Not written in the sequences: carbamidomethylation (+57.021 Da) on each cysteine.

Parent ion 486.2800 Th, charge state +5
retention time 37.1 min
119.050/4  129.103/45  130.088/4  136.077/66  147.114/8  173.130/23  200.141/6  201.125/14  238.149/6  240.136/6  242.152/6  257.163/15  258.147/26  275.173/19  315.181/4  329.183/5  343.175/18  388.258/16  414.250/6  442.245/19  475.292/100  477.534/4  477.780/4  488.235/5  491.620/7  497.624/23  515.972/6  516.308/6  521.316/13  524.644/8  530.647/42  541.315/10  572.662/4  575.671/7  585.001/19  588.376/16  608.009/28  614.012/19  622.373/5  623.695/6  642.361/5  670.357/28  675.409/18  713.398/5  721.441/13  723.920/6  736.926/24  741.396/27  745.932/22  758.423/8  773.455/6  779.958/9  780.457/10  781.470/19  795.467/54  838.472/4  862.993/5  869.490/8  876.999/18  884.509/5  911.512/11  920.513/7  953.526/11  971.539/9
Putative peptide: RGEVVEAKPARPVTVYSISLQK (90%)
Modifications: none
Matched intensity: 81%
Cleavages seen: 14 of 21
Protein: Pseudouridylate synthase TRUB1 (TRUB1, Q8WWH5)
Position in protein: 216-237
Protein's organism: Homo sapiens
Observed mass: 2426.364 Da
Fragment matches: 129.103 y1-H2O; 130.088 y1-NH3; 136.077 imm. Y; 147.114 y1; 173.130 int VT-CO; 200.141 int AK; 201.125 int VT; 238.149 y4²⁺; 242.152 int LQ; 257.163 y2-H2O; 258.147 y2-NH3; 275.173 y2; 315.181 a3; 329.183 int EAK; 343.175 b3; 388.258 y3; 414.250 a4; 442.245 b4; 475.292 y4; 497.624 b14³⁺; 530.647 b15³⁺; 541.315 b5; 585.001 b16³⁺; 588.376 y5; 614.012 b17³⁺; 622.373 int PARPVT; 642.361 a6; 670.357 b6; 675.409 y6; 713.398 a7; 736.926 b14-H2O²⁺; 741.396 b7; 745.932 b14²⁺; 779.958 y14²⁺; 780.457 y14²⁺ M+1; 795.467 b15²⁺; 838.472 y7; 869.490 b8; 876.999 b16²⁺; 911.512 b17-H2O²⁺; 920.513 b17²⁺

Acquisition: Derived from Homo sapiens. Enzymatic digestion was performed using trypsin. Which fragmentation method? HCD.